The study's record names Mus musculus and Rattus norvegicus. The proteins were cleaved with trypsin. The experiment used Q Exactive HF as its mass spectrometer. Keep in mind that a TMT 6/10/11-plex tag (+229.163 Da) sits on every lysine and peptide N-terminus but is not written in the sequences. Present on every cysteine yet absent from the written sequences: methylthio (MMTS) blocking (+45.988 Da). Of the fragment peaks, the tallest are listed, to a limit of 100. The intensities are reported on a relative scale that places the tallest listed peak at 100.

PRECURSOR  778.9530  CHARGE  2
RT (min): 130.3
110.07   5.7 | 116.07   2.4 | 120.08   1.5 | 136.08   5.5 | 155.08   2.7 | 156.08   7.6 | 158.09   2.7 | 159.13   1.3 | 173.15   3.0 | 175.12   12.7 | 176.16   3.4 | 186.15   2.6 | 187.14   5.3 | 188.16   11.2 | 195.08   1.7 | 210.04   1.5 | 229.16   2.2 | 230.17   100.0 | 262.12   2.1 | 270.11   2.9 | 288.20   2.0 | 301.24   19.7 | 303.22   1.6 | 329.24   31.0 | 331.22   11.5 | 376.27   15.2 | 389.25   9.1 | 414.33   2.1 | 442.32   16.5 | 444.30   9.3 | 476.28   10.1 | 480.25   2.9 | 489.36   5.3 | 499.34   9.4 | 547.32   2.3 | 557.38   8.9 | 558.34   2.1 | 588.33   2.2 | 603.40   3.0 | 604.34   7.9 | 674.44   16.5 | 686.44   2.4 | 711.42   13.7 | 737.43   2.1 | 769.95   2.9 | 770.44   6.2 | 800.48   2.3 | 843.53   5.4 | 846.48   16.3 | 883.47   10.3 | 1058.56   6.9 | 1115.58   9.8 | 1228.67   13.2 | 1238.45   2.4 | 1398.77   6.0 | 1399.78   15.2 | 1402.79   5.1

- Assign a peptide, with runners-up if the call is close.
  VLGPDGDANLK (0.99)

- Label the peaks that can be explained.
  155.08 (int GP), 230.17 (whole tag), 270.11 (int GPD), 301.24 (a1), 329.24 (b1), 376.27 (y1), 414.33 (a2), 442.32 (b2), 489.36 (y2), 499.34 (b3), 603.40 (y3), 674.44 (y4), 711.42 (b5), 769.95 (prec-H2O^2), 770.44 (prec-NH3^2), 846.48 (y6), 883.47 (b7), 1058.56 (y8), 1115.58 (y9), 1228.67 (y10)

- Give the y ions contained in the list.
  y1, y2, y3, y4, y6, y8, y9 and y10.

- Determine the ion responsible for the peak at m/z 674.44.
  Ion y4 is the peak at m/z 674.44: the last 4 residues (ANLK), charge 1+.

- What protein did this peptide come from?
  Plasma protease C1 inhibitor (Serping1, Q6P734, Rattus norvegicus), residues 255 to 265.

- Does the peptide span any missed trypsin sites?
  It has none.